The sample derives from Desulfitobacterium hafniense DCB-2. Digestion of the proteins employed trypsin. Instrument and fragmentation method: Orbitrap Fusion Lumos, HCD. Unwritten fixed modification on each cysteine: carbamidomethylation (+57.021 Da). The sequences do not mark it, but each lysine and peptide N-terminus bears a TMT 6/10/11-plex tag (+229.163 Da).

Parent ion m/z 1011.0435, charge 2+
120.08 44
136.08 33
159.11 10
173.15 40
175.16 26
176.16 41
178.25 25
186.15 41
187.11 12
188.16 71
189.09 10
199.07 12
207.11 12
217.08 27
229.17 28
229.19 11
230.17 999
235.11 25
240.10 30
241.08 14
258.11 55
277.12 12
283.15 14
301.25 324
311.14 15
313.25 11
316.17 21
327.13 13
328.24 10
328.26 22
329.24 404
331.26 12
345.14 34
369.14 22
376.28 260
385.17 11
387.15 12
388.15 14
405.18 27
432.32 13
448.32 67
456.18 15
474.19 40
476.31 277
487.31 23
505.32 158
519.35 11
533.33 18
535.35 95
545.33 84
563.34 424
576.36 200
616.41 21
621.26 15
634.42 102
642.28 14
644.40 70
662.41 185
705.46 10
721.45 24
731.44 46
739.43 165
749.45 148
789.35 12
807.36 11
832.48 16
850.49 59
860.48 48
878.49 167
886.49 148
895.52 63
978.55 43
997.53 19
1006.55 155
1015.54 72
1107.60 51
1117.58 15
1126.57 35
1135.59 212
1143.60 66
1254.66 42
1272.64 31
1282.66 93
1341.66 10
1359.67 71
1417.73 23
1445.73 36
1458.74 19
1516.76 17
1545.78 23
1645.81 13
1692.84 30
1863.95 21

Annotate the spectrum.
y1 +K at 376.28, y2 +E at 505.32, y3 +A at 576.36, y4 +Y at 739.43, y5 +F at 886.49, y6 +E at 1015.54, y7 +Q at 1143.60, y8 +E at 1272.64, y9 +S at 1359.67, y10 +V at 1458.74, y11 +S at 1545.78, y12 +F at 1692.84, b1 +V at 329.24, b2 +F at 476.31, b3 +S at 563.34, b4 +V at 662.41, b5 +S at 749.45, b6 +E at 878.49, b7 +Q at 1006.55, b8 +E at 1135.59, b9 +F at 1282.66, b10 +Y at 1445.73, b11 +A at 1516.76, b12 +E at 1645.81, y2-H2O at 487.31, y6-H2O at 997.53, y7-NH3 at 1126.57, y9-H2O at 1341.66, b3-H2O at 545.33, b4-H2O at 644.40, b5-H2O at 731.44, b6-H2O at 860.48, b8-H2O at 1117.58, a1 at 301.25, a2 at 448.32, a3 at 535.35, a4 at 634.42, a5 at 721.45, a6 at 850.49, a7 at 978.55, a8 at 1107.60, a9 at 1254.66, a10 at 1417.73, int(SV-CO) at 159.11, int(SV) at 187.11, int(SE-CO) at 189.09, int(SE-H2O) at 199.07, int(FS-CO) at 207.11, int(SE) at 217.08, int(FS) at 235.11, int(EQ-H2O) at 240.10, int(EQ) at 258.11, int(EF) at 277.12, int(FY-CO) at 283.15, int(FY) at 311.14, int(SEQ-H2O) at 327.13, int(SEQ) at 345.14, int(EQE-H2O) at 369.14, int(EQE) at 387.15, int(QEF) at 405.18, int(SEQE) at 474.19, immonium F at 120.08, immonium Y at 136.08, tag ion at 230.17

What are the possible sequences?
{"VFSVSEQEFYAEK": "99%"}

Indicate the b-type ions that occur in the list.
b1, b2, b3, b4, b5, b6, b7, b8, b9, b10, b11 and b12.

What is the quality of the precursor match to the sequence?
Using the theoretical m/z of 1011.0352, one obtains an error of +8.2 ppm.

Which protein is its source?
Uncharacterized protein (Dhaf_0281, B8G0T0), residues 17 to 29.

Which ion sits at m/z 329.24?
At m/z 329.24: b1, corresponding to the first residue (V), charge 1+.